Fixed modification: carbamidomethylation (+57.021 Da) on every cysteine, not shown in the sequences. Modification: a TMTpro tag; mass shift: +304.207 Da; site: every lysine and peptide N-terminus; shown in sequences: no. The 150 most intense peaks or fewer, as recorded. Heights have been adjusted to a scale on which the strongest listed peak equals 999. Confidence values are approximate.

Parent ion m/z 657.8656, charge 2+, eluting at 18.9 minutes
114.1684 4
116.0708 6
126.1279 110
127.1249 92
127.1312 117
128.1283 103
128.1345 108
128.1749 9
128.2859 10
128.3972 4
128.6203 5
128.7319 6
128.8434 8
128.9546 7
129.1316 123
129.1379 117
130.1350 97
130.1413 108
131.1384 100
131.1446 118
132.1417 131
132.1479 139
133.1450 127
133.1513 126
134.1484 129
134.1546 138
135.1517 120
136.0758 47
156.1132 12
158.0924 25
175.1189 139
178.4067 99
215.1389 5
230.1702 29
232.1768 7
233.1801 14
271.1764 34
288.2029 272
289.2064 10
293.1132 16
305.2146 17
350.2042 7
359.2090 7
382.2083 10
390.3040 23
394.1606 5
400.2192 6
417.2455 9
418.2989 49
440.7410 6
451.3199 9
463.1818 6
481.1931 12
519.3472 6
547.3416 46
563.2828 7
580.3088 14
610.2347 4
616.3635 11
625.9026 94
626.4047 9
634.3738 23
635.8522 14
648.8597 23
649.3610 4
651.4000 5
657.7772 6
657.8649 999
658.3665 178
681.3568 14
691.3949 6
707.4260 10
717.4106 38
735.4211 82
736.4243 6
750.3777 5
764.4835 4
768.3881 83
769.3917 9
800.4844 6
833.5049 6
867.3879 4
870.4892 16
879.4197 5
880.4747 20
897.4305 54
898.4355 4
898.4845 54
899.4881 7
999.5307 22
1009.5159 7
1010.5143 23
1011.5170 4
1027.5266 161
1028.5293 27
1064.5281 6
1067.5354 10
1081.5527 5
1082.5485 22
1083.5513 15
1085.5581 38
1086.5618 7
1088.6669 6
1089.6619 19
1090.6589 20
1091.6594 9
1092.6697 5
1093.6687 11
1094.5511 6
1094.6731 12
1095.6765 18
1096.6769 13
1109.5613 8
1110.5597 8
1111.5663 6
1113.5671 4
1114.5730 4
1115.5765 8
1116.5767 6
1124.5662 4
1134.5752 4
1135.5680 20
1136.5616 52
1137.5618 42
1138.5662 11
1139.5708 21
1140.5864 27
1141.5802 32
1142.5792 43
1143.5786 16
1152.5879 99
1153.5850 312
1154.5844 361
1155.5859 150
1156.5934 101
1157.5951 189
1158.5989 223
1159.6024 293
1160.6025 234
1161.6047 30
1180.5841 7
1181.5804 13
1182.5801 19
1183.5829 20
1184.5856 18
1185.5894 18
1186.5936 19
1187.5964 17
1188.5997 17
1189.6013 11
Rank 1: LESTYEIR 0.99
Monoisotopic mass: 1313.7152 Da | Share of listed intensity explained: 60% | Protein: RNA helicase aquarius (AQR, O60306) | Protein positions: 475-482 | Species: Homo sapiens
Fragment matches: reporter at 126.13, reporter at 127.12, reporter at 127.13, reporter at 128.13, reporter at 128.13, reporter at 129.13, reporter at 129.14, reporter at 130.14, reporter at 130.14, reporter at 131.14, reporter at 131.14, reporter at 132.14, reporter at 132.15, reporter at 133.15, reporter at 133.15, reporter at 134.15, reporter at 134.15, reporter at 135.15, imm. Y at 136.08, y1-NH3 at 158.09, y1 at 175.12, y2-NH3 at 271.18, y2 at 288.20, y2 iso1 at 289.21, whole tag at 305.21, a1 at 390.30, internal TYE at 394.16, y3-NH3 at 400.22, y3 at 417.25, b1 at 418.30, internal ESTY at 481.19, a2 at 519.35, b2 at 547.34, y4-NH3 at 563.28, y4 at 580.31, b3-H2O at 616.36, b3 at 634.37, prec-H2O 2+ at 648.86, prec-H2O 2+ iso1 at 649.36, prec 2+ at 657.86, prec 2+ iso1 at 658.37, y5 at 681.36, a4 at 707.43, b4-H2O at 717.41, b4 at 735.42, b4 iso1 at 736.42, y6-H2O at 750.38, y6 at 768.39, y6 iso1 at 769.39, a5 at 870.49, y7-H2O at 879.42, b5-H2O at 880.47, y7 at 897.43, y7 iso1 at 898.44, b5 at 898.48, b5 iso1 at 899.49, a6 at 999.53, b6-H2O at 1009.52, b6 at 1027.53, b6 iso1 at 1028.53

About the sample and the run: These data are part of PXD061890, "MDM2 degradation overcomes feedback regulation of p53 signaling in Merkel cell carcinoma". The specimen is from Homo sapiens. The digest was prepared with trypsin. The mass spectrometer used was Orbitrap Fusion Lumos, with HCD as the fragmentation method.